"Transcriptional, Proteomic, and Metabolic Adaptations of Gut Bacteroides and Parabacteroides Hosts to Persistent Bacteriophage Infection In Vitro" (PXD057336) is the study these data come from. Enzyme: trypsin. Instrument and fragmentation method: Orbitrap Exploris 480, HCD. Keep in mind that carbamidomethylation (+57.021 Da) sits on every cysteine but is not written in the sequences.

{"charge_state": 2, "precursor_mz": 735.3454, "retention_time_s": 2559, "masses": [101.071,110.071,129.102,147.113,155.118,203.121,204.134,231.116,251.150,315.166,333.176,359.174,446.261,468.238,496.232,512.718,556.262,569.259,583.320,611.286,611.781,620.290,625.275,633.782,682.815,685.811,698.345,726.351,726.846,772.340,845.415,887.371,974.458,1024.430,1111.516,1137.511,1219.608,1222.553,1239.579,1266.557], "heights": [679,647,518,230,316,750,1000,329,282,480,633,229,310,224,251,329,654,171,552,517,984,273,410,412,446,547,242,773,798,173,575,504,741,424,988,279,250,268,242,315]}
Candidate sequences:
* VMQHEFDHLEGK (prob. 0.99)
Chemical formula: C64H96N18O20S | Monoisotopic mass: 1468.6769 Da | Intensity explained: 86% | Protein's organism: Bacteroides intestinalis | Observed mass: 1468.676 Da
Ion assignments: 147.113 -> y1, 204.134 -> y2, 333.176 -> y3, 446.261 -> y4, 583.320 -> y5, 698.345 -> y6, 845.415 -> y7, 974.458 -> y8, 1111.516 -> y9, 556.262 -> y9(2+), 1239.579 -> y10, 620.290 -> y10(2+), 685.811 -> y11(2+), 231.116 -> b2, 359.174 -> b3, 496.232 -> b4, 625.275 -> b5, 772.340 -> b6, 887.371 -> b7, 1024.430 -> b8, 512.718 -> b8(2+), 1137.511 -> b9, 569.259 -> b9(2+), 1266.557 -> b10, 633.782 -> b10(2+), 129.102 -> y1-H2O, 315.166 -> y3-H2O, 1222.553 -> y10-NH3, 611.286 -> y10-H2O(2+), 611.781 -> y10-NH3(2+), 203.121 -> a2, 468.238 -> a4, 251.150 -> int. HL, 101.071 -> imm Q, 110.071 -> imm H